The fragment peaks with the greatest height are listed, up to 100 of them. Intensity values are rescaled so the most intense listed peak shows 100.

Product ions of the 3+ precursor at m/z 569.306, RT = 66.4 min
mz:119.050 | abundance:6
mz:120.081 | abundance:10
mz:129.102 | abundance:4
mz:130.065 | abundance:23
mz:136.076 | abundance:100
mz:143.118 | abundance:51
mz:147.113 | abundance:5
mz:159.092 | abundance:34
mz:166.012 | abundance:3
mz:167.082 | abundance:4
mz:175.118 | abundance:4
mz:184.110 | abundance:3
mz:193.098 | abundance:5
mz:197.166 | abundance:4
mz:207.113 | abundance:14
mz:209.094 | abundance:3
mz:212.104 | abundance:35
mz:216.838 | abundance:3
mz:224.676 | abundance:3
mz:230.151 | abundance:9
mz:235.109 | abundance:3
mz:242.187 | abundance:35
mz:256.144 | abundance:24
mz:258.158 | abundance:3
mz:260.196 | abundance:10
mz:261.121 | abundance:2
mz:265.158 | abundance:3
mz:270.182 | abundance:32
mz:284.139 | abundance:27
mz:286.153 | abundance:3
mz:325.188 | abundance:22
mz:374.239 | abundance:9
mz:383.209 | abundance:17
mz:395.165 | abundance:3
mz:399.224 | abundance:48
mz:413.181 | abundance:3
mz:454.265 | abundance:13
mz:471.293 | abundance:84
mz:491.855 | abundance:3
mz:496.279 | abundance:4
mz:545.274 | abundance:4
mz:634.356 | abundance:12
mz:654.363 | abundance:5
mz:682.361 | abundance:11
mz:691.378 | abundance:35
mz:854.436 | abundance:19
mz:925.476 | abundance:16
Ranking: {"[Carbamidomethyl]-IVEPWVAYGYPNLK": "75%", "something unlisted": "25%"}
Neutral mass: 1704.896 Da
What each peak is: 136.076 imm. Y, 471.293 y4, 143.118 a1, 399.224 b3, 242.187 a2, 212.104 int. PN, 691.378 y6, 159.092 imm. W, 270.182 b2, 284.139 int. PW, 256.144 int. PW-CO, 325.188 int. PNL, 854.436 y7, 383.209 int. PWV, 925.476 y8, 207.113 int. AY-CO, 454.265 y4-NH3, 634.356 y5, 682.361 b5, 260.196 y2, 374.239 y3, 147.113 y1, 654.363 a5, 129.102 y1-H2O, 496.279 b4, 235.109 int. AY, 184.110 int. PN-CO, 258.158 int. WV-CO, 286.153 int. WV, 413.181 int. EPW

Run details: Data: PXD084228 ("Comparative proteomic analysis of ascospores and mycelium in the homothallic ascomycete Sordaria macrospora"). Sample: Sordaria macrospora. Recorded for this sample: genotype: wild type; medium: SWG medium. Peptides were generated by digestion with trypsin. Acquired on Q Exactive HF with HCD.